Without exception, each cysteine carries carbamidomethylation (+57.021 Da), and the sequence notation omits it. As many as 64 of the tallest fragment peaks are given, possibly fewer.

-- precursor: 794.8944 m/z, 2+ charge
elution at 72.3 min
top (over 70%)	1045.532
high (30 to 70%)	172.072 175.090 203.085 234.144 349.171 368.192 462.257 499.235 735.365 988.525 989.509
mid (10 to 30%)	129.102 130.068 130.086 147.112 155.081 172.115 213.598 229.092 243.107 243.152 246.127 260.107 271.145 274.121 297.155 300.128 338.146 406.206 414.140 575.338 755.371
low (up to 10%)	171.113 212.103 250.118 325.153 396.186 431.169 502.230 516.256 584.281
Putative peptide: MAGNGIGPGVCILDSK
Confidence: firm
Modified residues: only the fixed ones | Share of listed intensity explained: 66% | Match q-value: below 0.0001 | Order not shown by the fragments: M1-A2, N4-G5, G7-V10
Interpreted peaks:
- y1, 147.112
- y2, 234.144
- y3, 349.171
- y4, 462.257
- y5, 575.338
- y6, 735.365
- y10, 1045.532
- b2, 203.085
- b3, 260.107
- b5, 431.169
- y1-H2O, 129.102
- y1-NH3, 130.086
- b5-NH3, 414.140
- a2, 175.090
- internal GP, 155.081
- internal GI, 171.113
- internal GN, 172.072
- internal GPG, 212.103
- internal GNG, 229.092
- internal AGN, 243.107
- internal CI-CO, 246.127
- internal CI, 274.121
- internal AGNG, 300.128
- internal CILD, 502.230

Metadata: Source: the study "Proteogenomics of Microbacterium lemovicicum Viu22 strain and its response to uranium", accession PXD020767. This sample is of Microbacterium sp. LEw-1055 origin. Shotgun proteomics of the bacterium Microbacterium lemovicicum Viu22 exposed to 10 µM uranyl nitrate versus an untreated control, sampled at 30 min, 4 h and 24 h. Proteins were identified against a database derived from the strain's complete genome. Proteins separated by SDS-PAGE, bands sliced and digested with trypsin; peptides analysed by nanoLC-MS/MS on a Q Exactive HF with a 180-min gradient. Sample details: strain: Viu22. Digestion was done with trypsin. Instrument | Q Exactive HF.